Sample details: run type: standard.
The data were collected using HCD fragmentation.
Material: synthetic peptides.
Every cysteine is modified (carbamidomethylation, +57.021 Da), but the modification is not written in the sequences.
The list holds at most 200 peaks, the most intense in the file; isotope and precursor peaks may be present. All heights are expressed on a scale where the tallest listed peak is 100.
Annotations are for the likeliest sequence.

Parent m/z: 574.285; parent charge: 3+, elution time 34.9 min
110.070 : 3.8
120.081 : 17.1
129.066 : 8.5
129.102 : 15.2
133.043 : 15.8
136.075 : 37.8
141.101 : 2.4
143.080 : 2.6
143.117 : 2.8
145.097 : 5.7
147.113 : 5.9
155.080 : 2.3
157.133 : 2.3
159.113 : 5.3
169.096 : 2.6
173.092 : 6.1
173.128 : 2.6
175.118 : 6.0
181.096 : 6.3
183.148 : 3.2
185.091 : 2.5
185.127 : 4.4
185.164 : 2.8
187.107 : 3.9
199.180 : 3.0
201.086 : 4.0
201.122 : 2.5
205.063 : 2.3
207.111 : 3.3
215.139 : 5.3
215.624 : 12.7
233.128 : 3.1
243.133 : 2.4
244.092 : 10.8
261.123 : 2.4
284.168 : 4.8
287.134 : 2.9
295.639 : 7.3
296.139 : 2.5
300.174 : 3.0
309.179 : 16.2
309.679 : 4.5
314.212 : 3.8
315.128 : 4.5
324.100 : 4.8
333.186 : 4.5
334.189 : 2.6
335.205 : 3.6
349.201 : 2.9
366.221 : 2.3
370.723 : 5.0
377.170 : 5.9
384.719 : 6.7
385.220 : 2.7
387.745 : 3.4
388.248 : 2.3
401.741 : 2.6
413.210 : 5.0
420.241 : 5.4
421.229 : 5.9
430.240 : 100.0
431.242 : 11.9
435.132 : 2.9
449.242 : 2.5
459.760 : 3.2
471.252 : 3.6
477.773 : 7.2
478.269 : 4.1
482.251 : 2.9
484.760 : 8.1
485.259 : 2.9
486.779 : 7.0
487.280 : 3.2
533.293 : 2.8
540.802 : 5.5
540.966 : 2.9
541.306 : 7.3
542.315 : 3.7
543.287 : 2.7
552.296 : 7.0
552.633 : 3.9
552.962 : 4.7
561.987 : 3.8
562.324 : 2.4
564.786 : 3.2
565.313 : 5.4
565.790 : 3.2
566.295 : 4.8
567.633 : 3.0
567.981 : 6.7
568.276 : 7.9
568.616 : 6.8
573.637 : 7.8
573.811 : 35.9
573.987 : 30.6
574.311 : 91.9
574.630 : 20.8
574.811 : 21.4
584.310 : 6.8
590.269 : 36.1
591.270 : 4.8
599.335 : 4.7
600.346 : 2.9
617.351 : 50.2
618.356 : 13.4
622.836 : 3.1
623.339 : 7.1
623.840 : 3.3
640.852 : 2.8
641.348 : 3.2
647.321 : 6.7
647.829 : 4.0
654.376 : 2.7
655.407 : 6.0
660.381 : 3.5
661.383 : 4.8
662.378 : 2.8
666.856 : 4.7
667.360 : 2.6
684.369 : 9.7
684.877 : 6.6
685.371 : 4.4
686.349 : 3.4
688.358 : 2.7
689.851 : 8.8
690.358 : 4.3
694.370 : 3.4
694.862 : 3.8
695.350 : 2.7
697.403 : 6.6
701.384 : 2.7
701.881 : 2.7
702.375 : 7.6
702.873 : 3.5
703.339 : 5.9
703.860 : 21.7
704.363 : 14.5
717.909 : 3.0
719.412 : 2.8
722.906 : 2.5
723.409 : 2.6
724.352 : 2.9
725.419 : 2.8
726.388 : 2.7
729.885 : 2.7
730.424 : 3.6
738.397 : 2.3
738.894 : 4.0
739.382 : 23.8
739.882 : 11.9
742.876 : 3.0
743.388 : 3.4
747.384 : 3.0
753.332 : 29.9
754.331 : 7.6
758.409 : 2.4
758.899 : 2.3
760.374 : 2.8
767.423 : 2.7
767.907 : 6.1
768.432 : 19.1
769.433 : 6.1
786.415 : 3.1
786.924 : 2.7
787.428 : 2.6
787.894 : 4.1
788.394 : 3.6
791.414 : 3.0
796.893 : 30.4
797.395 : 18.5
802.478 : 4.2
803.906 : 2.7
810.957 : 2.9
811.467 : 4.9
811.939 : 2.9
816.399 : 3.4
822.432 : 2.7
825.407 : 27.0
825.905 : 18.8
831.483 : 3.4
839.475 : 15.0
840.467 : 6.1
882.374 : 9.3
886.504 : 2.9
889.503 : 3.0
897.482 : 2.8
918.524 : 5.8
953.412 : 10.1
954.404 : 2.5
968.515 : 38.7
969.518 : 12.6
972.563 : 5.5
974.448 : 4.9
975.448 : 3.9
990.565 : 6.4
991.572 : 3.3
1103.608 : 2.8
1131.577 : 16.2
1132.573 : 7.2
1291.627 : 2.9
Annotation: {"175.118": "y(1) +R", "333.186": "y(3) +GT", "430.240": "y(4) +P", "215.624": "y(4)^2+", "590.269": "y(5) +C", "295.639": "y(5)^2+", "753.332": "y(6) +Y", "377.170": "y(6)^2+", "882.374": "y(7) +E", "953.412": "y(8) +A", "647.321": "y(11)^2+ +RLA", "703.860": "y(12)^2+ +L", "739.382": "y(13)^2+ +A", "796.893": "y(14)^2+ +D", "825.407": "y(15)^2+ +G", "129.066": "b(2) +AG", "244.092": "b(3) +D", "315.128": "b(4) +A", "584.310": "b(6) +LR", "697.403": "b(7) +L", "349.201": "b(7)^2+", "768.432": "b(8) +A", "384.719": "b(8)^2+", "839.475": "b(9) +A", "420.241": "b(9)^2+", "968.515": "b(10) +E", "484.760": "b(10)^2+", "1131.577": "b(11) +Y", "566.295": "b(11)^2+", "413.210": "y(4)-NH3", "207.111": "y(4)-NH3^2+", "694.862": "y(12)-H2O^2+", "695.350": "y(12)-NH3^2+", "787.894": "y(14)-H2O^2+", "816.399": "y(15)-H2O^2+", "287.134": "a(4)", "568.276": "precursor-H2O^3+", "143.080": "internal-AA", "155.080": "internal-PG", "157.133": "internal-AL-CO", "173.092": "internal-AE-CO", "185.127": "internal-AL", "201.086": "internal-AE", "324.100": "internal-YC", "133.043": "imm. C(cam)", "136.075": "imm. Y", "296.139": "y(5)^2+ isotope", "385.220": "b(8)^2+ isotope", "431.242": "y(4) isotope", "485.259": "b(10)^2+ isotope", "568.616": "precursor-H2O^3+ isotope", "591.270": "y(5) isotope", "704.363": "y(12)^2+ isotope", "739.882": "y(13)^2+ isotope", "754.331": "y(6) isotope", "769.433": "b(8) isotope", "788.394": "y(14)-H2O^2+ isotope", "797.395": "y(14)^2+ isotope", "825.905": "y(15)^2+ isotope", "969.518": "b(10) isotope", "1132.573": "b(11) isotope"}
Leading candidate: AGDALRLAAEYCPGTR 99%
Modifications: only the fixed ones | Chemical formula: C72H117N23O24S | Bonds covered: 14 of 15 | Measured neutral mass: 1719.833 Da